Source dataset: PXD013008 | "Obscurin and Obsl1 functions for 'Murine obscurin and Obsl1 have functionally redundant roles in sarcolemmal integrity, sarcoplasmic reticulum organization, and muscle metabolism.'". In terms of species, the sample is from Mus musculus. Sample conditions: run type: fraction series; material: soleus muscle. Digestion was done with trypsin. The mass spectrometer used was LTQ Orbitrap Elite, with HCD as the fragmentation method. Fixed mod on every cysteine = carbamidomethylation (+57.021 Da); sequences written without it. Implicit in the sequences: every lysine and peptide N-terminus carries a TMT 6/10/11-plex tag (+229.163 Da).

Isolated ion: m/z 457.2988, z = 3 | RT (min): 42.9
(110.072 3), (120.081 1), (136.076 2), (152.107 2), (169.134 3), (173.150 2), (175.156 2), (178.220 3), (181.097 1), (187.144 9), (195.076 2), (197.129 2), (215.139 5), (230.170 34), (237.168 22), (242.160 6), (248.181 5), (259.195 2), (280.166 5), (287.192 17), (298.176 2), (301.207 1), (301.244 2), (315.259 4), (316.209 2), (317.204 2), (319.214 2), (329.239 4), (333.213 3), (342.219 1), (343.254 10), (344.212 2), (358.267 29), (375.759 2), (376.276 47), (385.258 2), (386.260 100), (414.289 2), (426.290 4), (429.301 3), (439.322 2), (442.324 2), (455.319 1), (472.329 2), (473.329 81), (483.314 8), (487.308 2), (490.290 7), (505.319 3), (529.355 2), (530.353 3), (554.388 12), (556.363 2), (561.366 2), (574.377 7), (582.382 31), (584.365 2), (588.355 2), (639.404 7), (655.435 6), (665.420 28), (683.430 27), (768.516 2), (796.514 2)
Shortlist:
- GVPVTLTPK (0.99)
Mods: only the fixed ones; Formula: C58[13C]8H114N12[15N]2O16; Intensity explained: 81%; Bonds covered: 8 of 8; Protein match: Nascent polypeptide-associated complex subunit alpha, muscle-specific form (Naca, P70670); Taxon: Mus musculus; Measured neutral mass: 1368.875 Da
Fragment matches: 169.134 -> int(VP-CO) | 187.144 -> int(TL-CO) | 197.129 -> int(VP) | 215.139 -> int(TL) | 230.170 -> whole tag | 237.168 -> y2 2+ | 259.195 -> a1 | 280.166 -> int(PVT-H2O) | 287.192 -> b1 | 298.176 -> int(PVT) | 358.267 -> a2 | 376.276 -> y1 | 386.260 -> b2 | 455.319 -> a3 | 473.329 -> y2 | 483.314 -> b3 | 554.388 -> a4 | 556.363 -> y3-H2O | 574.377 -> y3 | 582.382 -> b4 | 655.435 -> a5 | 665.420 -> b5-H2O | 683.430 -> b5 | 768.516 -> a6 | 796.514 -> b6